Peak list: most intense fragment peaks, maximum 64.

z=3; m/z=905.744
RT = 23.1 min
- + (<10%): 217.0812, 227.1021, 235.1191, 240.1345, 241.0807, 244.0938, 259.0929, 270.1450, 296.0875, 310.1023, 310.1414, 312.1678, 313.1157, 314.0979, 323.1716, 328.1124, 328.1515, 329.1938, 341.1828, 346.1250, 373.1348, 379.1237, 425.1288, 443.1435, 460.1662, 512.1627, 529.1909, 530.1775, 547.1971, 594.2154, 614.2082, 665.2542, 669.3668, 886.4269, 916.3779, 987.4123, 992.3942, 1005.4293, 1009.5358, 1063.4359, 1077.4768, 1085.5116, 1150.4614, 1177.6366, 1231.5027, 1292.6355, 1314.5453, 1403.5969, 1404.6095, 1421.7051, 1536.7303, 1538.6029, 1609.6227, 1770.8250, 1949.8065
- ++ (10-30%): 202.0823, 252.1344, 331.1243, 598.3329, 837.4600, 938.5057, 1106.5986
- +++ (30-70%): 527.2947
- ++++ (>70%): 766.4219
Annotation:
  766.4219 y8
  527.2947 y5
  202.0823 b2
  1106.5986 y12
  331.1243 b3
  837.4600 y9
  938.5057 y10
  598.3329 y6
  252.1344 int TAP-H2O
  240.1345 int APA
  1609.6227 b15
  314.0979 b3-NH3
  665.2542 int PHDEDA
  669.3668 y7
  1177.6366 y13
  329.1938 y3
  346.1250 int EES
  460.1662 b4
  1009.5358 y11
  1770.8250 y18
  270.1450 int TAP
  259.0929 int EE
  328.1124 int EES-H2O
  227.1021 int PE
  443.1435 b4-NH3
  341.1828 int APAT
  547.1971 b5
  310.1414 int PET-H2O
  312.1678 y3-NH3
  594.2154 int PHDED
  529.1909 b5-H2O
  328.1515 int PET
  1949.8065 b19
  244.0938 int NE
  1421.7051 y15
  235.1191 int PH
  1536.7303 y16
  241.0807 int EE-H2O
  530.1775 b5-NH3
  373.1348 int NEE
  1538.6029 b14
  313.1157 b3-H2O
  217.0812 int ES
Candidate sequences:
* SNEESPETAPHDEDAPATAPAAPTPGR (prob. 0.99)
Formula: C112H171N33O46; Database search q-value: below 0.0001; Stretches of unproven order: S1-N2, P6-A9, P10-H11, E13-D14, P23-T24, P25-R27

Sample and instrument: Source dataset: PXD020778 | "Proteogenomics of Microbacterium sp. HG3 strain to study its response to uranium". The biological source of the sample is Microbacterium sp. Sample details: strain: HG3. Digestion was done with trypsin. The mass spectrometer was Q Exactive HF.